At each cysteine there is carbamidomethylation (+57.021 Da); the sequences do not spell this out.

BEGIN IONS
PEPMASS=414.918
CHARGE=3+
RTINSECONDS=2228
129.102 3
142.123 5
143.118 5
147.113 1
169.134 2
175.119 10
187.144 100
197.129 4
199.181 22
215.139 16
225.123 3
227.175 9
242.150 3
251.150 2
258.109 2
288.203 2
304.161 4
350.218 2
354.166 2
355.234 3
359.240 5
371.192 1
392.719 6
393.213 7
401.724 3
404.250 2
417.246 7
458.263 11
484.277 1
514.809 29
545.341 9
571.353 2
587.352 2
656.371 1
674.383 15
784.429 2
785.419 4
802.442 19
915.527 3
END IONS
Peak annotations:
175.119  y1+ +R
304.161  y2+ +E
417.246  y3+ +I
545.341  y4+ +K
674.383  y5+ +E
802.442  y6+ +Q
401.724  y6++
915.527  y7+ +L
458.263  y7++
514.809  y8++ +I
571.353  y9++ +I
215.139  b2+ +TI
656.371  y5-H2O+
784.429  y6-H2O+
785.419  y6-NH3+
392.719  y6-H2O++
393.213  y6-NH3++
197.129  b2-H2O+
187.144  a2+
199.181  int II-CO
227.175  int II
242.150  int LQ
258.109  int QE
355.234  int ILQ
371.192  int LQE
484.277  int ILQE
Top hit: TIILQEKIER (prob. 99%)
Mods: none
Formula: C55H99N15O17
Monoisotopic mass: 1241.7343 Da
Cleavages seen: 9 of 9
From protein: Ribitol-5-phosphate xylosyltransferase 1 (RXYLT1, Q9Y2B1)
Position in protein: 401-410
Organism: Homo sapiens
Precursor neutral mass: 1241.732 Da
Order not fixed by the main ion series: none

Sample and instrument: The sample originates from Homo sapiens. Digestion of the proteins employed trypsin. Dissociation method: HCD.